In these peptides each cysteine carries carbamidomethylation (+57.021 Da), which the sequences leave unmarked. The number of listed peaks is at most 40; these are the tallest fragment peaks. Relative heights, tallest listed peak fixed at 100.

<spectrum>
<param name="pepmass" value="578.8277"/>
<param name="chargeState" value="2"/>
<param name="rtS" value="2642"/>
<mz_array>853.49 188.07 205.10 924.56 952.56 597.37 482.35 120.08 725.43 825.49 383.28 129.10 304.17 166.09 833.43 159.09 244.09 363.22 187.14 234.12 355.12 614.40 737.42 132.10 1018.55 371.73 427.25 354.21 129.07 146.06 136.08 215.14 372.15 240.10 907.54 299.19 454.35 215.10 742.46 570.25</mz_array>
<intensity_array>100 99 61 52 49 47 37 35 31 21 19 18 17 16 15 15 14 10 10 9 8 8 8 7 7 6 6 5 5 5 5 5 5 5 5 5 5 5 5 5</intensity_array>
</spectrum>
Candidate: RILVDQQVW
Estimated probability: 0.99
Chemical formula: C53H85N15O14
Source protein: FAST kinase domain-containing protein 2, mitochondrial (FASTKD2, Q9NYY8)
Location: 294-302
Species: Homo sapiens
Measured neutral mass: 1155.641 Da
Identified fragments:
205.10: y1
304.17: y2
383.28: b3
482.35: b4
597.37: b5
299.19: b5++
725.43: b6
363.22: b6++
853.49: b7
427.25: b7++
952.56: b8
354.21: b6-H2O++
454.35: a4
825.49: a7
924.56: a8
215.10: int(VD)
244.09: int(DQ)
372.15: int(DQQ)
159.09: immonium W

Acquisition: The sample was prepared from Homo sapiens. The study asks whether arginines in the RG-rich regions of the human RNA-binding protein PRRC2B are methylated. HA-tagged PRRC2B was immunoprecipitated from transfected HEK 293T cells, digested with chymotrypsin and analysed by LC-MS/MS to map methylated arginines. Experimental condition: strain: HEK 293T; extract: chymotrypsin digest. Proteins were cut into peptides with chymotrypsin. Measured on Q Exactive (HCD).